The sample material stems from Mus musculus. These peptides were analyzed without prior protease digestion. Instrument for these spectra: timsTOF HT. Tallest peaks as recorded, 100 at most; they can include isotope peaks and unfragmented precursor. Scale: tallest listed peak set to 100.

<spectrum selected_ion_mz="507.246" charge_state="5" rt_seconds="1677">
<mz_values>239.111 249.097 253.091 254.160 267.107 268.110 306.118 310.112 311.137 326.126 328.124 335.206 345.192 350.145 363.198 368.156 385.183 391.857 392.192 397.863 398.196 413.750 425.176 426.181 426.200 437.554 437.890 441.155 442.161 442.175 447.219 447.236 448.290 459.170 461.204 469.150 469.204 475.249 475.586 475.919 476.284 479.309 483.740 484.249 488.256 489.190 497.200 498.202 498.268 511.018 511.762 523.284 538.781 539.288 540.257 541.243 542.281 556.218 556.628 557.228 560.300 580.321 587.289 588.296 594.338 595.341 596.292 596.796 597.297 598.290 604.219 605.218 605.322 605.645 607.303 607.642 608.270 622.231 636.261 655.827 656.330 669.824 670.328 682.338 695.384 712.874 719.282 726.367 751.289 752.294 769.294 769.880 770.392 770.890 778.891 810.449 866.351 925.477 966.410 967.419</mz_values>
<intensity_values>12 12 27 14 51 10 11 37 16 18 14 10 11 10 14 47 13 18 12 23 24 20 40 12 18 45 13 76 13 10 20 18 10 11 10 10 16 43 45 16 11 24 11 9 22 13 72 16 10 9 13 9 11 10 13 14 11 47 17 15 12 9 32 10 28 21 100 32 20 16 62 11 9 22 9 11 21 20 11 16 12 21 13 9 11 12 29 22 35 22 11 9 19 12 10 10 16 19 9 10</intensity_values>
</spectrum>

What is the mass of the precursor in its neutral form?
2531.194 Da, where the mass equals 5 times (m/z − 1.00728).

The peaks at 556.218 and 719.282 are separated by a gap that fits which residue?
The separation is 163.064, consistent with tyrosine (Y) at residue mass 163.063.

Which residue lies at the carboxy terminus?
Residue: proline (P).

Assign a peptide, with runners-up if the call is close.
- HETETPRPKDFLSKFYMGHDP, probability 0.99

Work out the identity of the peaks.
{"239.111": "a2", "249.097": "b2-18", "267.107": "b2", "268.110": "b2+i", "310.112": "internal GHD", "326.126": "internal MGH", "350.145": "b3-18", "368.156": "b3", "397.863": "b10(3+)", "398.196": "b10(3+)+i", "425.176": "y4", "426.181": "y4+i", "426.200": "b7(2+)", "441.155": "internal MGHD", "442.161": "internal MGHD+i", "469.204": "a4", "476.284": "internal FLSK", "479.309": "internal PRPK", "484.249": "internal ETPR", "489.190": "internal YMGH", "497.200": "b4", "498.202": "b4+i", "538.781": "b9(2+)", "539.288": "b9(2+)+i", "541.243": "y9(2+)", "556.218": "y5", "587.289": "b10-18(2+)", "594.338": "internal PRPKD", "595.341": "internal PRPKD+i", "596.292": "b10(2+)", "596.796": "b10(2+)+i", "597.297": "b10(2+)+2i", "669.824": "b11(2+)", "670.328": "b11(2+)+i", "719.282": "y6", "726.367": "b12(2+)", "769.880": "b13(2+)", "866.351": "y7"}